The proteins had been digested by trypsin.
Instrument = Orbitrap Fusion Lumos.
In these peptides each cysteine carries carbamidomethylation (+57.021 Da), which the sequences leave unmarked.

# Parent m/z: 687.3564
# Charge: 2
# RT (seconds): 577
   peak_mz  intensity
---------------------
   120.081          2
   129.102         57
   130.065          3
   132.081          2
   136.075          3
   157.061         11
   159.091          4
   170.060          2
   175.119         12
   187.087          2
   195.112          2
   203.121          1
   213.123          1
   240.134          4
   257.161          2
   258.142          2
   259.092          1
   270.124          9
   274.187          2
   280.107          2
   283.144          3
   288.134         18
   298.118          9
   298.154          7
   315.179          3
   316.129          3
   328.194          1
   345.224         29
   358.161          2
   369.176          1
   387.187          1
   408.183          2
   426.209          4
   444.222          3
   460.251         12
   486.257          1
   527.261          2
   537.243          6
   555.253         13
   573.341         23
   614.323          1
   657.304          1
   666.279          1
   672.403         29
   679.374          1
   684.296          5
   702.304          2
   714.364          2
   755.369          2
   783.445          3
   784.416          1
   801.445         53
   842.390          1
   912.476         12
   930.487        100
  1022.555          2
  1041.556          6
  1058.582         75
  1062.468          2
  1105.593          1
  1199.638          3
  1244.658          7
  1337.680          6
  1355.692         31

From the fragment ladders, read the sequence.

The precursor m/z of 687.3564 at charge 2+ translates to a neutral mass of 1372.698 Da.

The y ions, taken from the C-terminus, build up from water plus a proton (19.018):
y1 175.119: +156.101 = R
y2 274.187: +99.068 = V
y3 345.224: +71.037 = A
y4 460.251: +115.027 = D
y6 672.403: +212.152 = a gap (could be L/I + V, in either order)
y7 801.445: +129.042 = E
y8 930.487: +129.042 = E
y9 1058.582: +128.095 = K
y10 1244.658: +186.076 = W
Between the last y ion and the whole peptide (MH+): 129.05 = E

The b-ion series, read from the N-terminus, with a start of 1.007 (one proton):
b2 316.129: +315.122 = a gap (could be E + W, in either order)
b3 444.222: +128.093 = K
b5 702.304: +258.082 = perhaps E + E

The steps fix EWKEE<212.152>DAVR, where a mass stands for residues that they leave open.

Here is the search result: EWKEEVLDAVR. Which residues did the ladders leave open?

VL accounts for the 212.152 gap (calc. 212.152).
The whole peptide comes to 1372.699 Da, against 1372.698 measured.

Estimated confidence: confident, 99%
Ion assignments:
y1	175.119
y2	274.187
y3	345.224
y4	460.251
y6	672.403
y7	801.445
y8	930.487
y9	1058.582
y10	1244.658
b2	316.129
b3	444.222
b5	702.304
y2-17	257.161
y3-17	328.194
y7-17	784.416
y8-18	912.476
y9-17	1041.556
y10-17(2+)	614.323
b2-18	298.118
b3-18	426.209
b4-18	555.253
b5-18	684.296
a2	288.134
internal KE-18	240.134
internal KE	258.142
internal EE	259.092
internal WK	315.179
internal EEV	358.161
internal KEE-18	369.176
internal KEE	387.187
internal KEEV	486.257
imm W	159.091